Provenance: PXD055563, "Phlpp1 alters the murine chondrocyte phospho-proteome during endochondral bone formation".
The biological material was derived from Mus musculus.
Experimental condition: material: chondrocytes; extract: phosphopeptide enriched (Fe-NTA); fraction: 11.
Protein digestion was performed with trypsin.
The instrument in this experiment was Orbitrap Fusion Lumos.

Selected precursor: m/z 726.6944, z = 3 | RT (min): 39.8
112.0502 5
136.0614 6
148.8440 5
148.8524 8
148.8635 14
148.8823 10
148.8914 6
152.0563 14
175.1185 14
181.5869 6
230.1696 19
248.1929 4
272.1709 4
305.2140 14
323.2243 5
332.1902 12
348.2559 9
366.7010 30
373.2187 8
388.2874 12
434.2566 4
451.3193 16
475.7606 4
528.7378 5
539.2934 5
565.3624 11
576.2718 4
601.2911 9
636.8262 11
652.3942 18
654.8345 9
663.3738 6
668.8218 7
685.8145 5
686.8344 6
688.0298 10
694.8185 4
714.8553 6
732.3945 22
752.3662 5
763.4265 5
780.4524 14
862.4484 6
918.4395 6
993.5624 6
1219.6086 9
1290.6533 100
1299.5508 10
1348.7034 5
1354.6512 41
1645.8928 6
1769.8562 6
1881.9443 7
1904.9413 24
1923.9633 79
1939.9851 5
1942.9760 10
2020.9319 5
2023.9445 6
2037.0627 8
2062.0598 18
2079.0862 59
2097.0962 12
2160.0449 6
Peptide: (tmtpro)-SRDS(ph)PEENVQSNK(tmtpro)
P(correct): 99%
Matched intensity: 23%
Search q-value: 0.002
Protein match: Trinucleotide repeat-containing gene 6A protein (Tnrc6a, Q3UHK8)
Position in protein: 1199-1211
Species: Mus musculus
Peptide ends: one end was not made by the enzyme
Residues whose order the peaks leave open: S1-D3, P5-E6
Annotated peaks:
b4-98(2+) 366.7010
b4-98 732.3945
y3 652.3942
y1 451.3193
y4 780.4524
cleaved tag 305.2140
b3(2+) 332.1902
y2 565.3624
b8 1299.5508
b8-98(2+) 601.2911
b10-98(2+) 714.8553
b3 663.3738
y6 993.5624
y9 1348.7034
b6(2+) 528.7378
y4-17 763.4265